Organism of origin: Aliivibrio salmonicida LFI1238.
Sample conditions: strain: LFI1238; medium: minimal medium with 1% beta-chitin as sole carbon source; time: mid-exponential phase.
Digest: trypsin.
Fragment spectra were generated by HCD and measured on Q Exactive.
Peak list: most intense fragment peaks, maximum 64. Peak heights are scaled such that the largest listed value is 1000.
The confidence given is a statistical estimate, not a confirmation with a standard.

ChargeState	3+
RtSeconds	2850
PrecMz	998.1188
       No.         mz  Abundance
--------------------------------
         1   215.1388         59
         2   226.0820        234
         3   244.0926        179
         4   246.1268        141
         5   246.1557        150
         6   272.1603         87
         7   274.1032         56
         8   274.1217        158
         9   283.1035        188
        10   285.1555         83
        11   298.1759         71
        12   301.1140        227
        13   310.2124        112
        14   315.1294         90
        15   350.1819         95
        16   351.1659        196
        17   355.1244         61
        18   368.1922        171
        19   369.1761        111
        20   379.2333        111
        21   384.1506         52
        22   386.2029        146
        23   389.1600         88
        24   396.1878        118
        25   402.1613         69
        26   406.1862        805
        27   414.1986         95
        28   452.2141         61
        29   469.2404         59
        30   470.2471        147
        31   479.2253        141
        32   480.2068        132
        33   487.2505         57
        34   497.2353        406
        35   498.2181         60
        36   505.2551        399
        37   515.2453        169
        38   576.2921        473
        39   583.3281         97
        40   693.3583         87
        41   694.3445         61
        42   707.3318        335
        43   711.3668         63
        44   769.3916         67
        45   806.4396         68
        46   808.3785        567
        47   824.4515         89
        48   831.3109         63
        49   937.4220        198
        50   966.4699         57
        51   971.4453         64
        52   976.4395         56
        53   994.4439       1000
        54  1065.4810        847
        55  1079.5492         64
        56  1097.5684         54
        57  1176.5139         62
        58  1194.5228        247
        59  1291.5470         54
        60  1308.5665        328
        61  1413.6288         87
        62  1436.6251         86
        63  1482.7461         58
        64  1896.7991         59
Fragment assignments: y2 +AR = 246.16, y3 +C(cam) = 406.19, y4 +V = 505.26, y5 +A = 576.29, y6 +M = 707.33, y7 +T = 808.38, y8 +E = 937.42, y9 +G = 994.44, y10 +A = 1065.48, y11 +E = 1194.52, y12 +N = 1308.57, y13 +Q = 1436.63, b2 +EN = 244.09, b3 +G = 301.11, b4 +L = 414.20, b5 +T = 515.25, b7 +PV = 711.37, b8 +L = 824.45, b10 +C(cam)I = 1097.57, y3-NH3 = 389.16, y9-H2O = 976.44, y11-H2O = 1176.51, y12-NH3 = 1291.55, b2-H2O = 226.08, b3-H2O = 283.10, b4-H2O = 396.19, b5-H2O = 497.24, b5-NH3 = 498.22, b7-H2O = 693.36, b7-NH3 = 694.34, b8-H2O = 806.44, b9-H2O = 966.47, b10-H2O = 1079.55, a4 = 386.20, a5 = 487.25, internal-LT = 215.14, internal-LC(cam)-CO = 246.13, internal-GLT = 272.16, internal-GES = 274.10, internal-LC(cam) = 274.12, internal-NGL = 285.16, internal-TPV = 298.18, internal-PVL = 310.21, internal-DAQ = 315.13, internal-SDAQ = 402.16, internal-PVLC(cam)I = 583.33
Sequence: ENGLTPVLC(cam)IGESDAQNEAGETMAVC(cam)AR
ID confidence: 0.99
Alternative assignments: none found
Modified residues: carbamidomethylation on C9 and carbamidomethylation on C26; Chemical formula: C120H198N36O47S3; Monoisotopic mass: 2991.3372 Da; Precursor mass error: -0.9 ppm; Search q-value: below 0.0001; From protein: Triosephosphate isomerase (tpiA, B6EPI8); Residues whose order the peaks leave open: E1-N2, P6-V7, C9-I10, G11-A15, A27-R28